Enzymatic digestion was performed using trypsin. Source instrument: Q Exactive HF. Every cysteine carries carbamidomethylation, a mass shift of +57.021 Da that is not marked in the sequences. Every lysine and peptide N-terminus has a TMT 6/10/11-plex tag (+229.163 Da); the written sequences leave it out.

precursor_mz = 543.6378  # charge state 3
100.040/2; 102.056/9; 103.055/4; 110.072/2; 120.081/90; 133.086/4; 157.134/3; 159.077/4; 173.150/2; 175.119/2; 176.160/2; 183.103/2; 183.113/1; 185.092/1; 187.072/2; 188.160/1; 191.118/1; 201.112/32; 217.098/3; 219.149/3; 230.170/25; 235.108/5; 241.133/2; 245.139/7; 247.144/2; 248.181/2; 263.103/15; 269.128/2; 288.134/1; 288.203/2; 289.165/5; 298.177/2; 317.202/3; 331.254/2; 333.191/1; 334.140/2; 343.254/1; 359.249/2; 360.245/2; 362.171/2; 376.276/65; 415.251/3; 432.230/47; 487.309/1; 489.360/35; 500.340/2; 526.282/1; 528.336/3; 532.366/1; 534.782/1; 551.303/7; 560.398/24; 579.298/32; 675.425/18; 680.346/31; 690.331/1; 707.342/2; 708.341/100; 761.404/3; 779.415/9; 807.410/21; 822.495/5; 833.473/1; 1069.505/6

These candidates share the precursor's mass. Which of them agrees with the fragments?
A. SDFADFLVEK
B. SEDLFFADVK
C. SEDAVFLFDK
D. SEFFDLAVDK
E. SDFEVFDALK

E, peptide SDFEVFDALK.

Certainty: near certain, 99%
Ion assignments: 102.056 immonium E, 120.081 immonium F, 159.077 internal DA-CO, 187.072 internal DA, 219.149 internal VF-CO, 230.170 intact tag, 235.108 internal DF-CO, 247.144 internal VF, 263.103 internal DF, 317.202 b1, 334.140 internal FDA, 359.249 y1-NH3, 362.171 internal VFD, 376.276 y1, 432.230 b2, 489.360 y2, 551.303 a3, 560.398 y3, 579.298 b3, 675.425 y4, 680.346 a4, 690.331 b4-H2O, 708.341 b4, 779.415 a5, 807.410 b5, 822.495 y5, 1069.505 b7